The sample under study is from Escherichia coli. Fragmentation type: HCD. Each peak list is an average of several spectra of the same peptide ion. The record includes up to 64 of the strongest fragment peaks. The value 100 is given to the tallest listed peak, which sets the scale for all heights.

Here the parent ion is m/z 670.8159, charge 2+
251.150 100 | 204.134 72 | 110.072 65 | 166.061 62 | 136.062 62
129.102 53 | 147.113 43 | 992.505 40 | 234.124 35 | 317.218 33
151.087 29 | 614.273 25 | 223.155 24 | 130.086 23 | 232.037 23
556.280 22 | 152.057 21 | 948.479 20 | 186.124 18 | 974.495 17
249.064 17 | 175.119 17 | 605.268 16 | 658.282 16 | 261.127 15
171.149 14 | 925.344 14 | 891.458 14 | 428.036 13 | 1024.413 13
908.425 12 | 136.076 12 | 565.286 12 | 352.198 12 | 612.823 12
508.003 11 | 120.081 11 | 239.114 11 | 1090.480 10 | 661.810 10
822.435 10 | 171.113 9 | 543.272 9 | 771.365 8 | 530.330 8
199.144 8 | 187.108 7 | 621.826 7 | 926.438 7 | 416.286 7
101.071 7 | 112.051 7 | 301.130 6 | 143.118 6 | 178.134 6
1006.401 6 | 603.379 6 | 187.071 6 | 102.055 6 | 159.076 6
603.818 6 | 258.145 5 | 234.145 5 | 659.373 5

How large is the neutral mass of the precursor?
Mass (neutral) 1339.617 Da, computed as (m/z − 1.00728) × 2.

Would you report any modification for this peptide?
Yes, this peptide carries phosphorylation on S4.

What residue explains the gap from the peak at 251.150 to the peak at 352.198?
With a residue mass of 101.048, threonine (T) matches the gap of 101.048.

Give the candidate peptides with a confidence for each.
1) IHTS[Phospho]YENVLGK - 98%

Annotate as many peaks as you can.
- y1 +K, 147.113
- y2 +G, 204.134
- y3 +L, 317.218
- y4 +V, 416.286
- y5 +N, 530.330
- y6 +E, 659.373
- y7 +Y, 822.435
- y9 +TS[Phospho], 1090.480
- y10^2 +H, 614.273
- b2 +IH, 251.150
- b3 +T, 352.198
- b7, 925.344
- b8 +V, 1024.413
- y1-H2O, 129.102
- y1-NH3, 130.086
- y2-H2O, 186.124
- y2-NH3, 187.108
- y8-H3PO4, 891.458
- y9-H3PO4, 992.505
- y10-H3PO4^2, 565.286
- y10-H2O^2, 605.268
- b8-H3PO4, 926.438
- b8-H2O, 1006.401
- a2, 223.155
- precursor-H3PO4^2, 621.826
- precursor-H2O^2, 661.810
- int(LG-CO), 143.118
- int(LG), 171.113
- int(HT), 239.114
- immonium E, 102.055
- immonium H, 110.072
- immonium Y, 136.076